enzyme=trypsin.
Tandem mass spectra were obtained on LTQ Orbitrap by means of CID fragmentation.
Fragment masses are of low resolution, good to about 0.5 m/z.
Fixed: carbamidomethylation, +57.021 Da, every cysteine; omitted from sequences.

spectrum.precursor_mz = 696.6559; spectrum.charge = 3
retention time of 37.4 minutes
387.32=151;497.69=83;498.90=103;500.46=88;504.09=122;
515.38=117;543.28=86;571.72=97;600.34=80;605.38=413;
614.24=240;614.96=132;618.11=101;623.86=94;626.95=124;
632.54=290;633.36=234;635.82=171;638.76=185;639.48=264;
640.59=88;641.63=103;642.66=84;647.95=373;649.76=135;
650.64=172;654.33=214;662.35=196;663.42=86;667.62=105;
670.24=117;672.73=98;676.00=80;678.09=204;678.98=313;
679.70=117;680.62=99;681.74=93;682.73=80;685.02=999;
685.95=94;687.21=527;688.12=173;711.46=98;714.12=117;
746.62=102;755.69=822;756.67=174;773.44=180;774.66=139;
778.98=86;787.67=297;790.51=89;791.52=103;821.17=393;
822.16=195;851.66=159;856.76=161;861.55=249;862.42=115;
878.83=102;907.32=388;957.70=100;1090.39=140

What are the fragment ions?
387.32 y4
515.38 y5
605.38 y17(3+) or b12-H2O(2+)
647.95 b19(3+)
662.35 y6
663.42 y6 M+1
687.21 y13(2+)
714.12 b14(2+)
755.69 y14(2+)
773.44 b8
787.67 b15(2+)
790.51 y7
821.17 y15(2+)
851.66 b16(2+)
856.76 y16(2+)
861.55 y8
862.42 y8 M+1
907.32 y17(2+)
957.70 y18(2+)
1090.39 b11

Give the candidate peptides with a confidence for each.
SSTTAMHGSTEHAQFKPAAE, probability 99%

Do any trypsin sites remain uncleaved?
None present.

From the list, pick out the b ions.
b8, b11, b14, b15, b16 and b19.